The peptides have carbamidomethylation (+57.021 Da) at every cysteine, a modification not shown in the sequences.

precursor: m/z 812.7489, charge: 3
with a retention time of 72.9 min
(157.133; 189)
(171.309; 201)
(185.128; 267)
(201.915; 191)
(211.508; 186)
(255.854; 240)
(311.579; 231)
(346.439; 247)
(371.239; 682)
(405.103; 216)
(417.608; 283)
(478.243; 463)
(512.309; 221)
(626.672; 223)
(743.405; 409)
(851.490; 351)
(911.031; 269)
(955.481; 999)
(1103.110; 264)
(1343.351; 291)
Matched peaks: a2 157.133; b2 185.128; y3 371.239; y9^2 478.243; b5 512.309; y7 743.405; b8 851.490; y9 955.481
Possible sequences:
1. ALVLDPEIILCDEPDSGLDPVR (0.90)
Mods: only the fixed ones; Elemental formula: C106H174N26O37S; Share of listed intensity explained: 56%; Backbone bonds with an ion: 6 of 21; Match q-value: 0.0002; Protein match: ABC transporter, ATP-binding protein (MSMEG_1366, A0QS64); Position in protein: 154-175; Measured neutral mass: 2435.225 Da

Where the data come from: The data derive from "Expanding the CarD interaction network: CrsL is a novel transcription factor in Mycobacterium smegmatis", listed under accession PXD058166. The material is from Mycolicibacterium smegmatis. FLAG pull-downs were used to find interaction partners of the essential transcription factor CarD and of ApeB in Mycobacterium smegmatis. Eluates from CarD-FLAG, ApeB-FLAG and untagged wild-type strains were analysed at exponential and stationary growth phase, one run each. Sample conditions: material: cells; genotype: wild type (untagged); time: stationary phase (24 h); medium: Middlebrook 7H9 with 0.2% glycerol and 0.05% Tween 80; extract: anti-FLAG immunoprecipitation eluate. Enzyme used for proteolysis: trypsin. The instrument in this experiment was Orbitrap Fusion Lumos; ions were fragmented by HCD.